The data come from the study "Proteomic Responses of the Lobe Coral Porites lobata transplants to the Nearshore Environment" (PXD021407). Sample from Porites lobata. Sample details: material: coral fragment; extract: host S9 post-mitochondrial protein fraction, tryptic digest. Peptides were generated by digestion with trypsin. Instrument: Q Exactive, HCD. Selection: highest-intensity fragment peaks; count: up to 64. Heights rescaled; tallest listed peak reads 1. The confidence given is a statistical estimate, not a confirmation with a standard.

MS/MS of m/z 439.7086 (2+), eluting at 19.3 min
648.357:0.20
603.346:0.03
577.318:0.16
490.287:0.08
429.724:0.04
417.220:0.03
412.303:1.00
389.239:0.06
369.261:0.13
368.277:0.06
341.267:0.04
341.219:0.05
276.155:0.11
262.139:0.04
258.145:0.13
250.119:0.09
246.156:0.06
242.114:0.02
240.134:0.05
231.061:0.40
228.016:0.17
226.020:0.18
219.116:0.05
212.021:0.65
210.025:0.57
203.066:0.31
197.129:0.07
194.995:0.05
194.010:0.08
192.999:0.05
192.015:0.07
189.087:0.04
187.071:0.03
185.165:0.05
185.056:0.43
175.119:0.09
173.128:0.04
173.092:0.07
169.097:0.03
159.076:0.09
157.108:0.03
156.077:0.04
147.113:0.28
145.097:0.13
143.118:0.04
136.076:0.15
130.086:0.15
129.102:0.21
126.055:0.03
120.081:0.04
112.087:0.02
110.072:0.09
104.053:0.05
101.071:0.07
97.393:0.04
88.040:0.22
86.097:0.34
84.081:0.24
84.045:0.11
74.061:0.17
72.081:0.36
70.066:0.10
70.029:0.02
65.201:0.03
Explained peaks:
147.113	y1 +K
276.155	y2 +E
389.239	y3 +I
490.287	y4 +T
577.318	y5 +S
648.357	y6 +A
231.061	b2 +DD
129.102	y1-H2O
130.086	y1-NH3
258.145	y2-H2O
88.040	a1
203.066	a2
74.061	imm T
84.045	imm E-H2O
84.081	imm K-NH3
86.097	imm L/I
Candidates:
* DDASTIEK 0.99
Modifications: none
Molecular formula: C35H59N9O17
Mass error: -0.3 ppm
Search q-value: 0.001
Observed mass: 877.403 Da